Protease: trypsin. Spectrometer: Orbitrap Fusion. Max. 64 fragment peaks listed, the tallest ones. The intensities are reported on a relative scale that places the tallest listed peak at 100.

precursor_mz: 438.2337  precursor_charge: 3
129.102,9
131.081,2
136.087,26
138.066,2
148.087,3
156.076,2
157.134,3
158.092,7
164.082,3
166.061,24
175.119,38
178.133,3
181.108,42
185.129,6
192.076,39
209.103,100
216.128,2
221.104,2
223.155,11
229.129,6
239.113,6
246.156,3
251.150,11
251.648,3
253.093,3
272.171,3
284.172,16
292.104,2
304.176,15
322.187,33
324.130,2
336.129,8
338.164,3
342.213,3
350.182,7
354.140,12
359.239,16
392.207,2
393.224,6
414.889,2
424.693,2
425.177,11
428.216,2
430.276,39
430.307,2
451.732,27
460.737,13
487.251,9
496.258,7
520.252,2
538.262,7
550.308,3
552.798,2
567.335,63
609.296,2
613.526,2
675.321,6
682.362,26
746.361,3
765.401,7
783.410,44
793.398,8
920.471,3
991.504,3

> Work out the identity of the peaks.
157.134 internal LA-CO | 158.092 y1-NH3 | 175.119 y1 | 181.108 a2 | 185.129 internal LA | 209.103 b2 | 221.104 internal HT-H2O | 223.155 internal HL-CO | 229.129 y2-NH3 | 239.113 internal HT | 246.156 y2 | 251.150 internal HL | 253.093 internal DH | 284.172 y5++ | 304.176 b3-H2O | 322.187 b3 | 324.130 internal DHA | 336.129 internal HTD-H2O | 342.213 y3-NH3 | 354.140 internal HTD | 359.239 y3 | 392.207 y7++ | 393.224 b4 | 425.177 internal AHTD | 430.276 y4 | 451.732 y8-H2O++ | 460.737 y8++ | 487.251 y9-H2O++ | 496.258 y9++ | 550.308 y5-NH3 | 552.798 y10++ | 567.335 y5 | 682.362 y6 | 746.361 b7 | 765.401 y7-H2O | 783.410 y7 | 920.471 y8 | 991.504 y9

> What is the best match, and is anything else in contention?
* AHLAHTDHALAR (0.99)

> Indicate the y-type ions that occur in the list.
y1, y2, y3, y4, y5, y6, y7, y8, y9 and y10.